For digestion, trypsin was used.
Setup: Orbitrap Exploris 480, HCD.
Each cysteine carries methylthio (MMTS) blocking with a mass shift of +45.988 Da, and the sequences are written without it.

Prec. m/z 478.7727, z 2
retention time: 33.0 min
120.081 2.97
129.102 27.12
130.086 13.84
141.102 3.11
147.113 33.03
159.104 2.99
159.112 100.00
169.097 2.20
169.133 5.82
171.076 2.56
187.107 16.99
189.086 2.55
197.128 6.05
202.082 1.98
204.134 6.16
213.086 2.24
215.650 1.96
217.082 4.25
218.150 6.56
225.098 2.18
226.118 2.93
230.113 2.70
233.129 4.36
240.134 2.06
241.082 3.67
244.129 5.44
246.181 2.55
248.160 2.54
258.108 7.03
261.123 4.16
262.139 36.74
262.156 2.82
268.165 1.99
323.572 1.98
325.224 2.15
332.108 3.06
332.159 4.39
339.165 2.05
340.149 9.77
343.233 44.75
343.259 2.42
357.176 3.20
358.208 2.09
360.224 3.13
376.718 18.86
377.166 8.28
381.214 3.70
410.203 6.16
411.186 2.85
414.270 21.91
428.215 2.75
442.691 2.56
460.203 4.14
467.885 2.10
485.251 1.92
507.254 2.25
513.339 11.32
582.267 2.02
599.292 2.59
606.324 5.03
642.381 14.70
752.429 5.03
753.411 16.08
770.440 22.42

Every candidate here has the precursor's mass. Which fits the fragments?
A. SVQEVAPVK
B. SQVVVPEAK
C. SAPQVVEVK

It's A: SVQEVAPVK. Compare the matched b and y ions: 8 for A, 3 for B and 2 for C.

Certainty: 0.99
Fragment ions: 129.10 y1-18, 130.09 y1-17, 147.11 y1, 159.11 a2, 169.10 b2-18, 169.13 internal PV-28, 187.11 b2, 197.13 internal PV, 230.11 internal QE-28, 246.18 y2, 258.11 internal QE, 268.17 internal VAP, 325.22 y3-18, 339.17 internal VQE-18, 343.23 y3, 357.18 internal VQE, 376.72 y7-18(2+), 414.27 y4, 428.22 internal QEVA, 513.34 y5, 642.38 y6, 752.43 y7-18, 753.41 y7-17, 770.44 y7